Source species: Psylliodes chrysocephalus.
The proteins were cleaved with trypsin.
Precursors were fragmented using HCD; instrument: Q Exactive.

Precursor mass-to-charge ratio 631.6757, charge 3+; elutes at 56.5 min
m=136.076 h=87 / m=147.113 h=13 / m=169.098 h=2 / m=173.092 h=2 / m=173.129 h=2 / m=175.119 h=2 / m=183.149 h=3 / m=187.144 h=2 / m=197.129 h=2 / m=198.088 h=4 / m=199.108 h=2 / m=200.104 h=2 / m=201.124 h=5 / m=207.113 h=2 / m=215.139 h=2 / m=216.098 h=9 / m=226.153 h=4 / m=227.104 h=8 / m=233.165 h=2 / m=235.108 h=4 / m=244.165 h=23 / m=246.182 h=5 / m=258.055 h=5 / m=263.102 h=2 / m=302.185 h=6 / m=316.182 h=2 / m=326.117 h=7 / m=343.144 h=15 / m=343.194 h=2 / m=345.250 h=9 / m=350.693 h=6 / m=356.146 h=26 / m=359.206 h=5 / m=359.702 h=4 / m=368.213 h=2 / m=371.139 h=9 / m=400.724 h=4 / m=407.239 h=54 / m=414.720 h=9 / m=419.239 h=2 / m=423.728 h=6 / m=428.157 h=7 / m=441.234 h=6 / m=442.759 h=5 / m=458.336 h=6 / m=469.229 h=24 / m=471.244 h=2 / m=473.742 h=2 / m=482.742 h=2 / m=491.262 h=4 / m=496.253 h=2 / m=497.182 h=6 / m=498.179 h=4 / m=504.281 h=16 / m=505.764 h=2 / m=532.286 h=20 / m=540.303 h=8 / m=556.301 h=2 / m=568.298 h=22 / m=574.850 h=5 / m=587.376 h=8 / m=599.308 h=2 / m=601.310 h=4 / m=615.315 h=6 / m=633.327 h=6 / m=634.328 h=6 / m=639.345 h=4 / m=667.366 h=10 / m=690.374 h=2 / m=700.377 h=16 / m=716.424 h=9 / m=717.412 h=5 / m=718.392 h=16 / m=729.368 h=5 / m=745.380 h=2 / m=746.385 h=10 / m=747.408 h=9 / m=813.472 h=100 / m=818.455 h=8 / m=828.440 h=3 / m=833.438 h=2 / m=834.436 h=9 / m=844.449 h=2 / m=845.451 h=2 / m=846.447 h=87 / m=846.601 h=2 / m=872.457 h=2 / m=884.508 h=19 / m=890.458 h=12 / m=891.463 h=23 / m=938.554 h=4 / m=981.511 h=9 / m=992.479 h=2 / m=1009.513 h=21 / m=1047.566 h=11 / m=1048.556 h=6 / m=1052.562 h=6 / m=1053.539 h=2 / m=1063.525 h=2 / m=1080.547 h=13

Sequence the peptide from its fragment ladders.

The 3+ precursor at m/z 631.6757 corresponds to a neutral mass of 1892.005 Da.

y-ion series, C-terminus onward, starting at 19.018 (water plus a proton):
y1 147.113: +128.095 = K
y2 246.182: +99.069 = V
y3 345.250: +99.068 = V
y4 458.336: +113.086 = L/I
y5 587.376: +129.040 = E
y6 716.424: +129.048 = E
y7 813.472: +97.048 = P
y8 884.508: +71.036 = A
y9 1047.566: +163.058 = Y
Step from the final y ion to the whole peptide (MH+): 845.45 = a stretch of undetermined residues

From the N-terminus, the b series, with one proton (1.007) as its origin:
b 532.286: +531.279 = a stretch of undetermined residues
b 718.392: +186.106 = possibly S + V (order not shown)
b 846.447: +128.055 = Q
b 1009.513: +163.066 = Y
b 1080.547: +71.034 = A

The steps fix (531.279 Da)(186.106 Da)QYAPEELVVK, where a mass stands for residues that they leave open. Read L as L or I.

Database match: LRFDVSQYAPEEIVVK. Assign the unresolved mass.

531.279 Da is LRFD, whose residues add up to 531.281.
186.106 Da is VS, whose residues add up to 186.100.
Total: 1892.004 Da calculated, 1892.005 Da from the precursor.

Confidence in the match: confident
Explained peaks: 813.47 y7 | 846.45 b7 | 136.08 imm. Y | 407.24 y7++ | 356.15 internal PEE | 469.23 internal PEEI | 568.30 internal PEEIV | 1009.51 b8 | 532.29 b4 | 884.51 y8 | 700.38 b6-H2O | 718.39 b6 | 1080.55 b9 | 147.11 y1 | 890.46 y15++ | 1047.57 y9 | 667.37 internal PEEIVV | 716.42 y6 | 981.51 a8 | 345.25 y3 | 414.72 b7-H2O++ | 216.10 internal SQ | 818.46 a7 | 227.10 internal PE | 587.38 y5 | 350.69 b6-H2O++ | 423.73 b7++ | 458.34 y4 | 442.76 y8++ | 246.18 y2 | 359.70 b6++ | 198.09 internal SQ-H2O | 235.11 internal YA | 828.44 b7-H2O | 207.11 internal YA-CO | 173.13 y3++ | 992.48 b8-NH3 | 316.18 b5++ | 263.10 internal FD | 471.24 internal EEIV | 169.10 internal AP | 199.11 internal PE-CO | 1063.53 b9-NH3 | 496.25 b8-H2O++